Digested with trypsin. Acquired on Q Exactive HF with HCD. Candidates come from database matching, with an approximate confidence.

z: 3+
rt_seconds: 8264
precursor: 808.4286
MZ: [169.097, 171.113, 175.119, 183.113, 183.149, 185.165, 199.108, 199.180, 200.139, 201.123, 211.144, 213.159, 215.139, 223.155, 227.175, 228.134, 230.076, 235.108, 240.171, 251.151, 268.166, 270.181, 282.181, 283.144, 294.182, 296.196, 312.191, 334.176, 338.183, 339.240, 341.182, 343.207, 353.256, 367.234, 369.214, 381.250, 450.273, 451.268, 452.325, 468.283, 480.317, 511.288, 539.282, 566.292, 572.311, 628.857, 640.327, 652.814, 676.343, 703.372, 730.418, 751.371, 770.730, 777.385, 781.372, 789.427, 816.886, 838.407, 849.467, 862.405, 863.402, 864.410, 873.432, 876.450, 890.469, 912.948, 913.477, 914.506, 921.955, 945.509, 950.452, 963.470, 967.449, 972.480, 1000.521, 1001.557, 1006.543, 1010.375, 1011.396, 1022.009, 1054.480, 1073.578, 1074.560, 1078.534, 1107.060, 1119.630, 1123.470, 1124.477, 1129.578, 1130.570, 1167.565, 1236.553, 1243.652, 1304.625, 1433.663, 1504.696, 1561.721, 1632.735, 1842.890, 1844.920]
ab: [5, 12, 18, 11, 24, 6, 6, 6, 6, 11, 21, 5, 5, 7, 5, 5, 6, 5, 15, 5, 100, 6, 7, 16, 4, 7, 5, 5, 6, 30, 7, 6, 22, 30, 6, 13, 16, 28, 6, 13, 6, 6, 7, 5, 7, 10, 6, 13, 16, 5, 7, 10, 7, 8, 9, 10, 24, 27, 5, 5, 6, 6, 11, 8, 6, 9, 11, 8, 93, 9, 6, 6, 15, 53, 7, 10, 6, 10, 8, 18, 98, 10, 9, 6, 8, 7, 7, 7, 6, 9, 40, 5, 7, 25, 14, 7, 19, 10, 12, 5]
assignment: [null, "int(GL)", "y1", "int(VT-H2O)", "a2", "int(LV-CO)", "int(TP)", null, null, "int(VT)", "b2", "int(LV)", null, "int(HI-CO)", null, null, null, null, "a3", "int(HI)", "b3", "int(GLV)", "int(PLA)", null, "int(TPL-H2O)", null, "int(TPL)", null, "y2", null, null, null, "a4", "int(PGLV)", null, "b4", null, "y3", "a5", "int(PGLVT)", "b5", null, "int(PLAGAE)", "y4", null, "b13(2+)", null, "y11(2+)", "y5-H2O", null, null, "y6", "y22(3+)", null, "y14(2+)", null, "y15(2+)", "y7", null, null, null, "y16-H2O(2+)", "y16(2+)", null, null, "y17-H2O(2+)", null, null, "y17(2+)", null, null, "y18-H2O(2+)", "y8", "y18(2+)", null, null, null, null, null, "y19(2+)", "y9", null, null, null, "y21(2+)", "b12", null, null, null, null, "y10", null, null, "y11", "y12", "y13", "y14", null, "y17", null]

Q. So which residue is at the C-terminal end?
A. Arginine, R.

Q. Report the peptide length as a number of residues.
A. Peptide length = 23 residues.

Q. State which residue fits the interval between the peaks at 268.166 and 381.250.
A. Measured gap 113.084 versus residue mass 113.084: a match to leucine or isoleucine (L/I).

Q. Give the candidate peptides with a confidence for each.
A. IPGLVTPLAGAEHISESGQDIYR
Chance of being right: 99%
Alternative assignments: n/a